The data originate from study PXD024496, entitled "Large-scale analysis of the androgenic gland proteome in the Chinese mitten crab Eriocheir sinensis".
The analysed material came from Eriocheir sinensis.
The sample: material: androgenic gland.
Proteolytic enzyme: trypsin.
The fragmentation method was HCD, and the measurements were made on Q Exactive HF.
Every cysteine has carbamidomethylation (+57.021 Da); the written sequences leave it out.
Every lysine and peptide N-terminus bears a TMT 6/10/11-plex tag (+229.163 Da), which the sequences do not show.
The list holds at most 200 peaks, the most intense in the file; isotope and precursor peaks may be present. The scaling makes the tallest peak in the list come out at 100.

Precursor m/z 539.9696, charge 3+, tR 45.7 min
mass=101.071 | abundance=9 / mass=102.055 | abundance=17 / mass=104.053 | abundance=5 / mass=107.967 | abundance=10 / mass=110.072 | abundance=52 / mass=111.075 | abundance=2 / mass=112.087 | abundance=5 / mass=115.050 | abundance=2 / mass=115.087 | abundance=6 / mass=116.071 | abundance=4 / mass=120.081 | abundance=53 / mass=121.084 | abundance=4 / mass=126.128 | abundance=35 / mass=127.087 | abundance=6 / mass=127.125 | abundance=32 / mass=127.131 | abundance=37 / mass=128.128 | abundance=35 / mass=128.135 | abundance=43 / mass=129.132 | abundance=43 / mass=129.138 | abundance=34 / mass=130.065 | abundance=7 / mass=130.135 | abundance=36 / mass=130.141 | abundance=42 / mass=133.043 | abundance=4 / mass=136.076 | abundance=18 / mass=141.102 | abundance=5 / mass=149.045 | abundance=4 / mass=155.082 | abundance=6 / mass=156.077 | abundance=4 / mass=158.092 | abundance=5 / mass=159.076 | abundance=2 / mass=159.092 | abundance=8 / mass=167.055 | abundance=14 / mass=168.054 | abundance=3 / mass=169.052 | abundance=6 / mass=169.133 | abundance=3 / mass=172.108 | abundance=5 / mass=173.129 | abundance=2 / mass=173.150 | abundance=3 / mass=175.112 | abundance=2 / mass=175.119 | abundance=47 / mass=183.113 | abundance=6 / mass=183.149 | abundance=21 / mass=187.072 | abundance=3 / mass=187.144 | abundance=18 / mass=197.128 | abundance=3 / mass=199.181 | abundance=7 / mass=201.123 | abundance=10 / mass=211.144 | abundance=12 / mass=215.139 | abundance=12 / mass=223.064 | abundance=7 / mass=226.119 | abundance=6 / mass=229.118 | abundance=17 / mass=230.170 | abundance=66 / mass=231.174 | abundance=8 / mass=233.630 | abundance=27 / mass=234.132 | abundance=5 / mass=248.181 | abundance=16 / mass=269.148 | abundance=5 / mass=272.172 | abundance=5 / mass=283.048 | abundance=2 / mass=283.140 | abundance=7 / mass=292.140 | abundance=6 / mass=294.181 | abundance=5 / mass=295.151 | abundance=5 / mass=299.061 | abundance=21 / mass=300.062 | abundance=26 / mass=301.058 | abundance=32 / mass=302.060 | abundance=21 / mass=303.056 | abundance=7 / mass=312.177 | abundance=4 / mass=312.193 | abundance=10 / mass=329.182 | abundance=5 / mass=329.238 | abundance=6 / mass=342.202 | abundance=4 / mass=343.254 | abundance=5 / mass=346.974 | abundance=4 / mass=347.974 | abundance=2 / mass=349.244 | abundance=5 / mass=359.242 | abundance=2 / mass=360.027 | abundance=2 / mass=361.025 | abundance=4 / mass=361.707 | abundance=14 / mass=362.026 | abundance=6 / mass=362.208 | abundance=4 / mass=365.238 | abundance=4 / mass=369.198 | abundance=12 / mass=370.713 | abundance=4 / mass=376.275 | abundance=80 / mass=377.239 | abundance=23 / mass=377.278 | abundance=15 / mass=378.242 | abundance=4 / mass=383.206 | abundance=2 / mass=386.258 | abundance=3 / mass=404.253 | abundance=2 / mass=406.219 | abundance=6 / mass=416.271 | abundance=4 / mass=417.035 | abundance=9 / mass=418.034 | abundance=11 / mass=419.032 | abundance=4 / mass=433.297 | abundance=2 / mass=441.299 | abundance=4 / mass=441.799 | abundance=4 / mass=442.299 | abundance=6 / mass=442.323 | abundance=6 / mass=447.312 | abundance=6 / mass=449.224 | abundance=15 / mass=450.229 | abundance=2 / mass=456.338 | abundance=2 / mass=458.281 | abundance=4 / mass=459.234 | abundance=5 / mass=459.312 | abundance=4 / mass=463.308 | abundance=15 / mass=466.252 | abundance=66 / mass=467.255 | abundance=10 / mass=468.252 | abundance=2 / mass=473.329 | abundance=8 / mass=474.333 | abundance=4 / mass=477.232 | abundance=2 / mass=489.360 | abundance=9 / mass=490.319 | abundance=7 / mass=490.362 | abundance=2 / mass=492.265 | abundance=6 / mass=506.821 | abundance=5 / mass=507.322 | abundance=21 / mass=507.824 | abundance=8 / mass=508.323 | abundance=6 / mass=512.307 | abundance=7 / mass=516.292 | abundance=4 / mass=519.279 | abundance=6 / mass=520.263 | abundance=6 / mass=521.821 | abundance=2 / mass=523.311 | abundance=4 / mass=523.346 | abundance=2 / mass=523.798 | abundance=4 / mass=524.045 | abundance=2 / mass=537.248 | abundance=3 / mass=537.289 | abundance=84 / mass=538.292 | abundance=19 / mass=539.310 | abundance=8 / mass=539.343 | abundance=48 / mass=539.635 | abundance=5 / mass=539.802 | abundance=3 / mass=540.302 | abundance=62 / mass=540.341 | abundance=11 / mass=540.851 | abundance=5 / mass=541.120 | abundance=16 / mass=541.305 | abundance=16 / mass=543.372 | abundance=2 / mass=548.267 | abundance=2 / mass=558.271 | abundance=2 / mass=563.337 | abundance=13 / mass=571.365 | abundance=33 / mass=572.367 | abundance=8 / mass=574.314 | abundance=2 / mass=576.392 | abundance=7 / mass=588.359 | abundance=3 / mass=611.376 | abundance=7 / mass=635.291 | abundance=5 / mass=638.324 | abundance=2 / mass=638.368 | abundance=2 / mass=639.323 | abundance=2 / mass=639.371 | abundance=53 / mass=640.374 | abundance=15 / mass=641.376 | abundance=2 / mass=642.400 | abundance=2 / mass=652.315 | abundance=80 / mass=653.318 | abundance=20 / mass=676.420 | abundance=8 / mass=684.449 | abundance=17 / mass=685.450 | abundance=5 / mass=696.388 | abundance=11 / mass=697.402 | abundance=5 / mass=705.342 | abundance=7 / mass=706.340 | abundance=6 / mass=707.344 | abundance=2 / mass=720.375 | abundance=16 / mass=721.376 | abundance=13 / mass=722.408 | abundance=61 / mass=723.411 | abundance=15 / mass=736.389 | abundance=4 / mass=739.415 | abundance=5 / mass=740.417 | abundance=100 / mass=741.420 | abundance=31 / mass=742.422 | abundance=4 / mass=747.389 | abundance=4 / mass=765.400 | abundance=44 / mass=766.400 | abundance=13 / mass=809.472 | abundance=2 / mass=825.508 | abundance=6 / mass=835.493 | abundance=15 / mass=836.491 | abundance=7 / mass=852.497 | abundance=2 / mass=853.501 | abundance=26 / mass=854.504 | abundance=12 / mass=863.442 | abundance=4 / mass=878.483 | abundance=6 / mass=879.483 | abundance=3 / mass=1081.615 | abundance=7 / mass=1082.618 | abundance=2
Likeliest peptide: FYVTIIDAPGHR - firm
Mods: only the fixed ones | Molecular formula: C73[13C]4H117N18[15N]O19 | Calculated monoisotopic mass: 1616.8878 Da | Explained intensity: 57% | Bonds covered: 10 of 11 | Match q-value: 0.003 | From protein: Elongation factor 1-alpha (A0A2D1N515) | Neutral mass: 1616.887 Da | Order taken from the database: Y2-V3
Fragment annotation: 175.119 y1, 312.177 y2, 369.198 y3, 466.252 y4, 233.630 y4²⁺, 537.289 y5, 269.148 y5²⁺, 652.315 y6, 765.400 y7, 383.206 y7²⁺, 878.483 y8, 377.239 b1, 639.371 b3, 740.417 b4, 853.501 b5, 1081.615 b7, 158.092 y1-NH3, 295.151 y2-NH3, 449.224 y4-NH3, 520.263 y5-NH3, 635.291 y6-NH3, 747.389 y7-H2O, 835.493 b5-H2O, 349.244 a1, 512.307 a2, 611.376 a3, 825.508 a5, 127.087 internal PG-CO, 155.082 internal PG, 159.076 internal DA-CO, 173.129 internal VT-CO, 183.113 internal VT-H2O, 187.072 internal DA, 187.144 internal TI-CO, 197.128 internal TI-H2O, 201.123 internal VT, 215.139 internal TI, 226.119 internal APG, 229.118 internal ID, 292.140 internal PGH, 342.202 internal IID, 110.072 immonium H, 112.087 immonium R-NH3, 120.081 immonium F, 136.076 immonium Y, 230.170 intact tag, 126.128 reporter, 127.125 reporter, 127.131 reporter, 128.128 reporter, 128.135 reporter, 129.132 reporter, 129.138 reporter, 130.135 reporter, 130.141 reporter, 111.075 immonium H M+1, 121.084 immonium F M+1, 231.174 intact tag M+1, 234.132 y4²⁺ M+1, 378.242 b1 M+1, 450.229 y4-NH3 M+1, 467.255 y4 M+1, 538.292 y5 M+1, 640.374 b3 M+1, 641.376 b3 M+2, 653.318 y6 M+1, 741.420 b4 M+1, 742.422 b4 M+2, 766.400 y7 M+1, 836.491 b5-H2O M+1, 854.504 b5 M+1, 879.483 y8 M+1, 1082.618 b7 M+1